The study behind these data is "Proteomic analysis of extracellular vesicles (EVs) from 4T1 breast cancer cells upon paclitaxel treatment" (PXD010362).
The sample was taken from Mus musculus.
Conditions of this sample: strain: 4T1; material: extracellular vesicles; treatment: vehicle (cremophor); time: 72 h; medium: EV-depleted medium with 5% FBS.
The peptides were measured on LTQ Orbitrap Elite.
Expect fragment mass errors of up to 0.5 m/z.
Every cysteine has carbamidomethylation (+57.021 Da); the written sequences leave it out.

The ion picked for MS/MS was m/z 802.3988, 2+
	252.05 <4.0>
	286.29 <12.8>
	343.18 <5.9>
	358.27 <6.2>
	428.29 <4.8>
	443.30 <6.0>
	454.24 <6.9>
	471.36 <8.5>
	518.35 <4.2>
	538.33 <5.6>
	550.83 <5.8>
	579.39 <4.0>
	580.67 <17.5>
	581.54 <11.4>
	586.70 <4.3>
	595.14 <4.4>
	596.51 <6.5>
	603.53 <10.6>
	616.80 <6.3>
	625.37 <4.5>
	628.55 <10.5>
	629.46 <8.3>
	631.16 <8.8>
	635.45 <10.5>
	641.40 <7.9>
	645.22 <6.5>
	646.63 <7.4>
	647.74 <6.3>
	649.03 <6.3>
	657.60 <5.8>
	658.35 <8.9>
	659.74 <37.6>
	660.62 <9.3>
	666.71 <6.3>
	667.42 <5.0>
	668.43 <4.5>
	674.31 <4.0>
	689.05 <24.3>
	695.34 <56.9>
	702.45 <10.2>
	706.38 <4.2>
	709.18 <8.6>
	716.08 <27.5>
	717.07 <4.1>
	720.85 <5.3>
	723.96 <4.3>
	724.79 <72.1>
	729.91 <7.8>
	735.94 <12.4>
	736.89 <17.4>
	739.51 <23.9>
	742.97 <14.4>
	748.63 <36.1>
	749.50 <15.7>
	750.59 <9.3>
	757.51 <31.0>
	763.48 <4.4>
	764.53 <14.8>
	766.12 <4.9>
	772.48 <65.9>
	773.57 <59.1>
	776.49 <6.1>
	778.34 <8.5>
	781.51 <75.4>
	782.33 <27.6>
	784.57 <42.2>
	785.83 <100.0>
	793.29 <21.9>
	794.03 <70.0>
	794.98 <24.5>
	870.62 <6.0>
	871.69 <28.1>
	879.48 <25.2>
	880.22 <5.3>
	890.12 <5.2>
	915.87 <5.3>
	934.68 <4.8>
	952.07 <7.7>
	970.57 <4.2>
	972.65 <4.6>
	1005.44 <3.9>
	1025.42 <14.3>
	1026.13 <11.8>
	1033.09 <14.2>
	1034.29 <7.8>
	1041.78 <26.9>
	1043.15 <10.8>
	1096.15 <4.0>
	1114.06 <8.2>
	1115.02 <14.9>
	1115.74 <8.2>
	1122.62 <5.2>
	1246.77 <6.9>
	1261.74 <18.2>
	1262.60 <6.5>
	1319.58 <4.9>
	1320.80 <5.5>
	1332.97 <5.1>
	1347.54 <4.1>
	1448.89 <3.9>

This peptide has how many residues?
Number of residues: 13.

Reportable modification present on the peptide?
No reportable modification.

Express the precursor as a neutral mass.
1602.783 Da = 2 × (m/z − 1.00728).

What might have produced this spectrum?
{"REHRPPCAQEAPR": 0.90}

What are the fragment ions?
286.29 is b2 | 343.18 is y3 | 454.24 is y4-H2O | 579.39 is b4 | 658.35 is b5-H2O | 659.74 is y11²⁺ | 724.79 is y12²⁺ | 793.29 is p-H2O²⁺ | 1025.42 is y9 | 1261.74 is b10 | 1262.60 is b10 isotope

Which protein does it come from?
Sequestosome-1 (Sqstm1, Q64337), residues 107 to 119.

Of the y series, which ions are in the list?
y3, y9, y11 and y12.

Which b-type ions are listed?
b2, b4 and b10.